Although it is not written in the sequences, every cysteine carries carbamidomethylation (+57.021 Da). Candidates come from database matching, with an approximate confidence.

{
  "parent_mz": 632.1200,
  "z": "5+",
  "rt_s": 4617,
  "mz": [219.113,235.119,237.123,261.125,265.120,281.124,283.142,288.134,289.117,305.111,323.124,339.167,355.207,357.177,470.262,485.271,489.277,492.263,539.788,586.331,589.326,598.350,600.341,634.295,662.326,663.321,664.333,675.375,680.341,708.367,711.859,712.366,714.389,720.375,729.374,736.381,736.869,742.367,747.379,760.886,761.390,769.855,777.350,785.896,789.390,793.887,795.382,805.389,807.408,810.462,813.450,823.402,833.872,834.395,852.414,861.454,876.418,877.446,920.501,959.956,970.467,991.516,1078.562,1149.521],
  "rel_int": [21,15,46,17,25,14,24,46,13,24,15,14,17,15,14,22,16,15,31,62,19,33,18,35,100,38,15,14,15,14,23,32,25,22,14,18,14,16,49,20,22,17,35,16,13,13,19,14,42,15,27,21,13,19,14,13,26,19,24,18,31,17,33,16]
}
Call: KVADALTNAVAHVDDM(ox)P(ox)NALSALSDLHAHK (0.35) or anything else (0.65)
Annotation: 355.207 y3; 357.177 int. VADA; 485.271 b5; 492.263 y4; 539.788 y10^2; 598.350 b6; 680.341 y13-NH3^2; 720.375 y6; 736.381 y14-H2O^2; 736.869 y14-NH3^2; 760.886 b15^2; 761.390 b15^2 iso1; 789.390 y7-H2O; 807.408 y7; 813.450 b8; 834.395 b16^2; 876.418 y16^2; 920.501 y8; 991.516 y9; 1078.562 y10

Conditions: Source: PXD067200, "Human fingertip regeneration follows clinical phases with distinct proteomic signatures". Organism(s): Homo sapiens. Recorded for this sample: material: wound fluid; clinical group: fingertip amputation wound; treatment: silicone finger cap. Peptides were generated by digestion with trypsin. Measured on Q Exactive HF.